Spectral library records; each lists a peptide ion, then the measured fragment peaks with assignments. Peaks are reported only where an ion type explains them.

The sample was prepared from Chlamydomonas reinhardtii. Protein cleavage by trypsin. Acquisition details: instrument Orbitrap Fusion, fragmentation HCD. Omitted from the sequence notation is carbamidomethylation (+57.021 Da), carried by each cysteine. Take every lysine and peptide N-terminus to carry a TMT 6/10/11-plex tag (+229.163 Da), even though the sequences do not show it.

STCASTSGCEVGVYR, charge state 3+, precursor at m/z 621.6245
productMz=133.0430; intensity=195; annotation=C(cam) immonium,
productMz=136.0752; intensity=74; annotation=Y immonium,
productMz=175.1194; intensity=191; annotation=y1,
productMz=218.0590; intensity=61; annotation=GC internal,
productMz=230.1703; intensity=167; annotation=cleaved tag,
productMz=290.0801; intensity=88; annotation=CE internal,
productMz=321.1559; intensity=139; annotation=y2-17,
productMz=338.1832; intensity=275; annotation=y2,
productMz=347.1013; intensity=63; annotation=GCE internal,
productMz=418.2504; intensity=182; annotation=b2,
productMz=437.2522; intensity=96; annotation=y3,
productMz=494.2730; intensity=1000; annotation=y4,
productMz=550.2869; intensity=96; annotation=a3,
productMz=578.2812; intensity=641; annotation=b3,
productMz=593.3423; intensity=662; annotation=y5,
productMz=649.3186; intensity=960; annotation=b4,
productMz=704.3802; intensity=100; annotation=y6-18,
productMz=708.3551; intensity=118; annotation=a5,
productMz=718.3420; intensity=357; annotation=b5-18,
productMz=722.3856; intensity=595; annotation=y6,
productMz=736.3513; intensity=573; annotation=b5,
productMz=809.4025; intensity=82; annotation=a6,
productMz=819.3887; intensity=227; annotation=b6-18,
productMz=837.4001; intensity=269; annotation=b6,
productMz=882.4154; intensity=489; annotation=y7,
productMz=924.4287; intensity=155; annotation=b7,
productMz=939.4386; intensity=932; annotation=y8,
productMz=981.4568; intensity=169; annotation=b8,
productMz=1008.4621; intensity=58; annotation=y9-18,
productMz=1026.4689; intensity=711; annotation=y9,
productMz=1127.5186; intensity=210; annotation=y10,
productMz=1214.5487; intensity=97; annotation=y11,
productMz=1270.5291; intensity=58; annotation=b10
Confidence: firm, 99%

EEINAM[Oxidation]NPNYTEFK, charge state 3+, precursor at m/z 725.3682
productMz=136.0758; intensity=212; annotation=Y immonium,
productMz=212.1032; intensity=383; annotation=NP internal,
productMz=230.1704; intensity=453; annotation=cleaved tag,
productMz=376.2765; intensity=654; annotation=y1,
productMz=488.2546; intensity=142; annotation=b2,
productMz=523.3450; intensity=876; annotation=y2,
productMz=564.3024; intensity=82; annotation=y7^2,
productMz=601.3351; intensity=176; annotation=b3,
productMz=634.3776; intensity=163; annotation=y3-18,
productMz=652.3887; intensity=764; annotation=y3,
productMz=715.3831; intensity=417; annotation=b4,
productMz=735.4315; intensity=88; annotation=y4-18,
productMz=753.4365; intensity=1000; annotation=y4,
productMz=786.4214; intensity=504; annotation=b5,
productMz=869.4622; intensity=126; annotation=b6-64,
productMz=898.4854; intensity=120; annotation=y5-18,
productMz=916.5007; intensity=599; annotation=y5,
productMz=933.4600; intensity=252; annotation=b6,
productMz=983.4996; intensity=143; annotation=b7-64,
productMz=1013.5148; intensity=104; annotation=y6-17,
productMz=1030.5470; intensity=258; annotation=y6,
productMz=1047.5016; intensity=312; annotation=b7,
productMz=1110.5677; intensity=114; annotation=y7-17,
productMz=1127.5980; intensity=256; annotation=y7
Confidence: firm, 99%

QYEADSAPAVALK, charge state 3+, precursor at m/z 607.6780
productMz=141.1025; intensity=145; annotation=AP-28 internal,
productMz=143.1177; intensity=24; annotation=AV-28 internal,
productMz=169.0974; intensity=370; annotation=AP internal,
productMz=171.1126; intensity=26; annotation=AV internal,
productMz=187.0716; intensity=20; annotation=AD internal,
productMz=230.1705; intensity=108; annotation=cleaved tag,
productMz=240.1366; intensity=27; annotation=APA internal,
productMz=268.1658; intensity=159; annotation=PAV internal,
productMz=339.2032; intensity=99; annotation=APAV internal,
productMz=358.2282; intensity=71; annotation=b1,
productMz=376.2760; intensity=563; annotation=y1,
productMz=414.2816; intensity=165; annotation=y6^2,
productMz=489.3603; intensity=655; annotation=y2,
productMz=521.2922; intensity=98; annotation=b2,
productMz=560.3978; intensity=919; annotation=y3,
productMz=650.3353; intensity=308; annotation=b3,
productMz=659.4670; intensity=415; annotation=y4,
productMz=721.3728; intensity=156; annotation=b4,
productMz=730.5046; intensity=225; annotation=y5,
productMz=818.3955; intensity=20; annotation=b5-18,
productMz=827.5573; intensity=444; annotation=y6,
productMz=836.3999; intensity=353; annotation=b5,
productMz=895.4393; intensity=38; annotation=a6,
productMz=905.4222; intensity=331; annotation=b6-18,
productMz=923.4329; intensity=453; annotation=b6,
productMz=966.4750; intensity=156; annotation=a7,
productMz=976.4600; intensity=250; annotation=b7-18,
productMz=994.4696; intensity=1000; annotation=b7,
productMz=1162.5603; intensity=163; annotation=b9
Confidence: firm, 99%